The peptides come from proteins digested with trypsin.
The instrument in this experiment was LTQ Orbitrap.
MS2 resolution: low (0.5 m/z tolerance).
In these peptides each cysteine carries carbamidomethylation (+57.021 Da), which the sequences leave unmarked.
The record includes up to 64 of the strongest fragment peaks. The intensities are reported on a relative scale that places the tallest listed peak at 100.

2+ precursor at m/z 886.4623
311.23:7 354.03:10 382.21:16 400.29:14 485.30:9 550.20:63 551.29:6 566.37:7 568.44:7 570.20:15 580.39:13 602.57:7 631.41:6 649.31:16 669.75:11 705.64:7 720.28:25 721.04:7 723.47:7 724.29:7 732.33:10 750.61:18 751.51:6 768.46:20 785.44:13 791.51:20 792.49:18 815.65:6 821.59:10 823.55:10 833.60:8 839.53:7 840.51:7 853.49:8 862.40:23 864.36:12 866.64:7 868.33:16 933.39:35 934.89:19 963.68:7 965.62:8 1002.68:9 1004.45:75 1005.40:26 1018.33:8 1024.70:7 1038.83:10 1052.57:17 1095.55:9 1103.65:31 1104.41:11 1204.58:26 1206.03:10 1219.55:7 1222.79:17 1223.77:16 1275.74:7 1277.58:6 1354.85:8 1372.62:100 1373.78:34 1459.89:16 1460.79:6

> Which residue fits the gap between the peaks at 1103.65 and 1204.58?
The difference is 100.93, which corresponds to threonine (T), residue mass 101.05.

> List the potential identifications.
LAGASPATVAAAAAVGSGSKD
Posterior probability: 99%

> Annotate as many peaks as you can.
550.20 is y6; 649.31 is y7; 720.28 is y8; 791.51 is y9; 862.40 is y10; 933.39 is y11; 1004.45 is y12; 1103.65 is y13; 1204.58 is y14; 1275.74 is y15; 1372.62 is y16; 1459.89 is y17; 400.29 is b5; 568.44 is b7; 768.46 is b9; 839.53 is b10; 1052.57 is b13; 1222.79 is b15; 631.41 is y7-H2O; 1354.85 is y16-H2O; 382.21 is b5-H2O; 963.68 is b12-H2O; 1024.70 is a13; 551.29 is y6 iso1; 1005.40 is y12 iso1; 1373.78 is y16 iso1; 1460.79 is y17 iso1

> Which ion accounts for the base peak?
The peak at m/z 1372.62 is assigned to y16, which represents the last 16 residues (PATVAAAAAVGSGSKD), charge 1+.